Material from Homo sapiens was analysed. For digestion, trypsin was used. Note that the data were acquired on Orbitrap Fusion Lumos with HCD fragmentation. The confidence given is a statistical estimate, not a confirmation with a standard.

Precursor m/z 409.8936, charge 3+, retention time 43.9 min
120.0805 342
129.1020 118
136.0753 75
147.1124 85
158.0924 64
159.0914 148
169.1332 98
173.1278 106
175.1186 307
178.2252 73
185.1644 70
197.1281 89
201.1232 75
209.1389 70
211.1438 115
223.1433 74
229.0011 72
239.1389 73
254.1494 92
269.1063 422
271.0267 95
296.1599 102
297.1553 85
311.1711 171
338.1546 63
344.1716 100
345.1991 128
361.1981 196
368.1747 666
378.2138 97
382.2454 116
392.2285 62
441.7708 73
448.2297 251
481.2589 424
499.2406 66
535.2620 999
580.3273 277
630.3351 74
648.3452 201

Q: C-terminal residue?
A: Arginine, written R.

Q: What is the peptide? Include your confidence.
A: MHVLVLSSWR
Match confidence: near certain, 99%

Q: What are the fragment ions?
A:
y1-NH3 158.0924
imm(W) 159.0914
LS-CO internal 173.1278
y1 175.1186
LS internal 201.1232
b2 269.1063
y2-NH3 344.1716
y2 361.1981
b3 368.1747
y3 448.2297
b4 481.2589
y4 535.2620
b5 580.3273
y5-H2O 630.3351
y5 648.3452